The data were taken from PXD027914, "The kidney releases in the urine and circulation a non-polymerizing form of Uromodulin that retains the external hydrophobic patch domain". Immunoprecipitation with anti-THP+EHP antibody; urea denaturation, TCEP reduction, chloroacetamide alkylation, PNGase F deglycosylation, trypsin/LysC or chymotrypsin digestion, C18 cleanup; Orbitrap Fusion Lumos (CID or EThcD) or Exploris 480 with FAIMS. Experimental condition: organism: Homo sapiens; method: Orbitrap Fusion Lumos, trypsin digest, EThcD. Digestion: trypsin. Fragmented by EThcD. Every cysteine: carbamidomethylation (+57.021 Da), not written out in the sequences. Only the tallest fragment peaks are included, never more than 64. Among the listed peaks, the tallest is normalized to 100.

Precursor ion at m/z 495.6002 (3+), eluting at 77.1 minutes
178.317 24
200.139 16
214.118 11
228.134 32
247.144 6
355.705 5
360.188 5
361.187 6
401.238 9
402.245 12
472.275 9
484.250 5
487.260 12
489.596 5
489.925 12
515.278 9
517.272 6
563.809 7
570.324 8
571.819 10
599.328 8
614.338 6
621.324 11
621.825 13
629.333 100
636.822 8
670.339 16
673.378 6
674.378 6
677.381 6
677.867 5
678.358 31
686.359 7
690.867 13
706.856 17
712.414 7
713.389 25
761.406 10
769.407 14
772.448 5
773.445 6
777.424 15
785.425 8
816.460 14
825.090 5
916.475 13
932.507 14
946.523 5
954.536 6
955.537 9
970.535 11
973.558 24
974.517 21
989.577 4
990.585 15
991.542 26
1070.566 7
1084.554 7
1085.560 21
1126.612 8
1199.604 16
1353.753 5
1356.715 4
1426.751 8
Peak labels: 200.139 -> a2, 228.134 -> b2, 247.144 -> FV internal, 360.188 -> c3, 401.238 -> z3, 489.596 -> p-H2O^3, 489.925 -> p-NH3^3, 515.278 -> y9^2, 563.809 -> z10^2, 570.324 -> c5, 571.819 -> y10^2, 621.324 -> z11^2, 621.825 -> z11^2 isotope, 629.333 -> y5, 670.339 -> z6, 677.867 -> z12^2, 678.358 -> c12^2, 686.359 -> y6, 769.407 -> z7, 785.425 -> y7, 816.460 -> c7, 916.475 -> z8, 970.535 -> c9, 1084.554 -> c10-H, 1085.560 -> c10, 1126.612 -> z10, 1199.604 -> c11
Rank 1: NLDIPFVGPDNRK
Conf.: 0.99
Alternative assignments: none found
Mods: none | Chemical formula: C66H105N19O20 | Calculated monoisotopic mass: 1483.7783 Da | Precursor error: +0.3 ppm | Share of listed intensity explained: 52% | Cleavages seen: 12 of 12
Another precursor seems to contribute: VNFLDNLR (2+), giving 214.118 -> b2, 361.187 -> b3, 402.245 -> y3, 517.272 -> y4, 777.424 -> y6